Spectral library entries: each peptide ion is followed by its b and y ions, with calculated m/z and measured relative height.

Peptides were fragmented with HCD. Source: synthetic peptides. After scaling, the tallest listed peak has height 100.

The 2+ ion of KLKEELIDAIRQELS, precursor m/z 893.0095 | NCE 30
106.050|1% [y1+]
219.134|3% [y2+]
242.186|30% [b2+]
348.177|1% [y3+]
370.281|29% [b3+]
476.235|4% [y4+]
499.324|14% [b4+]
628.366|23% [b5+]
632.336|38% [y5+]
655.396|8% [b11++]
719.425|9% [b12++]
741.451|34% [b6+]
745.420|19% [y6+]
772.420|99% [y13++]
783.946|64% [b13++]
816.457|75% [y7+]
828.962|24% [y14++]
840.488|100% [b14++]
854.535|37% [b7+]
931.484|75% [y8+]
969.562|28% [b8+]
1040.599|8% [b9+]
1044.568|52% [y9+]
1153.683|12% [b10+]
1157.652|37% [y10+]
1286.695|26% [y11+]
1309.784|1% [b11+]
1415.738|7% [y12+]

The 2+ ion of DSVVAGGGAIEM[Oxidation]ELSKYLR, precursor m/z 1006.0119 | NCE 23
175.119|18% [y1+]
288.203|6% [y2+]
302.135|20% [b3+]
401.203|33% [b4+]
451.266|21% [y3+]
472.240|19% [b5+]
529.262|7% [b6+]
579.361|7% [y4+]
586.283|6% [b7+]
643.305|9% [b8+]
666.393|15% [y5+]
714.342|18% [b9+]
741.885|13% [y13++]
770.395|29% [y14++]
805.914|51% [y15++]
827.426|12% [b10+]
855.448|42% [y16++]
904.982|7% [y17++]
948.498|100% [y18++]
1055.555|13% [y8+]
1184.598|19% [y9+]
1345.630|7% [b14+]

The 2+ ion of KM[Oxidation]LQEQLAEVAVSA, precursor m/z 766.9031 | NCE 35
177.087|59% [y2+]
276.155|7% [y3+]
347.193|2% [y4+]
389.222|7% [b3+]
444.236|47% [b7++]
479.755|47% [b8++]
517.280|14% [b4+]
544.276|53% [b9++]
593.810|10% [b10++]
629.329|3% [b11++]
646.323|13% [b5+]
774.381|38% [b6+]
887.466|39% [b7+]
887.483|39% [y9+]
958.503|34% [b8+]
1087.545|100% [b9+]
1186.614|10% [b10+]
1257.651|15% [b11+]
1257.668|15% [y12+]